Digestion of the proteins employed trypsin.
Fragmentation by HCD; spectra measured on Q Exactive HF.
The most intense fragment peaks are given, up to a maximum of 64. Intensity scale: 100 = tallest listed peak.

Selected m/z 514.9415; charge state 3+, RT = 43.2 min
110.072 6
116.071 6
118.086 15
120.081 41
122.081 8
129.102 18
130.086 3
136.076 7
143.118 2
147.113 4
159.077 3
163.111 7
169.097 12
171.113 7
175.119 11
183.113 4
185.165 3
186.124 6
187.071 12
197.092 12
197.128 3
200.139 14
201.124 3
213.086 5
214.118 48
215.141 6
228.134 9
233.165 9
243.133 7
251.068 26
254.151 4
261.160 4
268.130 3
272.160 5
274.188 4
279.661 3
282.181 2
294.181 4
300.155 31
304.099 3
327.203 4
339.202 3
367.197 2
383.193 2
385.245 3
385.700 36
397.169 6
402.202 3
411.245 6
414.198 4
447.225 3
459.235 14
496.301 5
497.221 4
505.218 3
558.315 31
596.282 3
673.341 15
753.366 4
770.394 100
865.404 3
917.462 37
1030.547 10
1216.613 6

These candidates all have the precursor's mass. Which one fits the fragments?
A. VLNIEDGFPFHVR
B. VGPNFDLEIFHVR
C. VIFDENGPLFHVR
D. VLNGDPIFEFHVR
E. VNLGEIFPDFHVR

E; VNLGEIFPDFHVR. Matches (b and y ions) = 7 for A, 6 for B, 5 for C, 7 for D and 14 for E.

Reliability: 99%
Ion assignments:
* 175.119 = y1 +R
* 274.188 = y2 +V
* 411.245 = y3 +H
* 558.315 = y4 +F
* 279.661 = y4²⁺
* 673.341 = y5 +D
* 770.394 = y6 +P
* 385.700 = y6²⁺
* 917.462 = y7 +F
* 459.235 = y7²⁺
* 1030.547 = y8 +I
* 1216.613 = y10 +GE
* 214.118 = b2 +VN
* 327.203 = b3 +L
* 753.366 = y6-NH3
* 197.092 = b2-NH3
* 367.197 = b4-NH3
* 186.124 = a2
* 143.118 = int LG-CO
* 159.077 = int GE-CO
* 171.113 = int LG
* 187.071 = int GE
* 200.139 = int NL-CO
* 213.086 = int PD
* 215.141 = int EI-CO
* 228.134 = int NL
* 233.165 = int IF-CO
* 243.133 = int EI
* 261.160 = int IF
* 300.155 = int LGE
* 414.198 = int NLGE
* 447.225 = int GEIF
* 596.282 = int PDFHV
* 110.072 = imm(H)
* 120.081 = imm(F)